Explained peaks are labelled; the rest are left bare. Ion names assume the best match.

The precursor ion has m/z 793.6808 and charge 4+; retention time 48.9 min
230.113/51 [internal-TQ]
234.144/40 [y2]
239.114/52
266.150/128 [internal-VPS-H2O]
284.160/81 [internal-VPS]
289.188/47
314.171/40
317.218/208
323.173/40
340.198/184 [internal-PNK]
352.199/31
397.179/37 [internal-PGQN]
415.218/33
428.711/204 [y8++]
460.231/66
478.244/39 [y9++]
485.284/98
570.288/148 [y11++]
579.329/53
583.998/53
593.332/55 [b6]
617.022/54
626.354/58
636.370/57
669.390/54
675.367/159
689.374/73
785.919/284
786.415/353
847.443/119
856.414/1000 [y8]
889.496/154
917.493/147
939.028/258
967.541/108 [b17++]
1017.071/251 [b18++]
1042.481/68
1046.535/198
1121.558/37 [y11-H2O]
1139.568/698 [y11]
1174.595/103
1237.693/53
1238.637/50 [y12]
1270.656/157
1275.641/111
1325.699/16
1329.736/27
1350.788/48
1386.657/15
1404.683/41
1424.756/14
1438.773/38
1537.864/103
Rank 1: GVPNKPETLREKETQLLVPSVPGQNPESK - fairly high, 90%
Molecular formula: C138H231N39O46
Theoretical neutral mass: 3170.6935 Da
Precursor mass error: +0.2 ppm
Intensity explained: 47%
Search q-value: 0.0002
From protein: Transcription termination factor 2 (Ttf2, Q5NC05)
Protein's organism: Mus musculus
Precursor neutral mass: 3170.694 Da
Residues whose order the peaks leave open: G1-P6, E7-L17, P19-S20, P22-E27, S28-K29

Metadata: The sample under study is from Mus musculus. The digesting enzyme was trypsin. Fragment spectra were generated by HCD and measured on Q Exactive HF-X.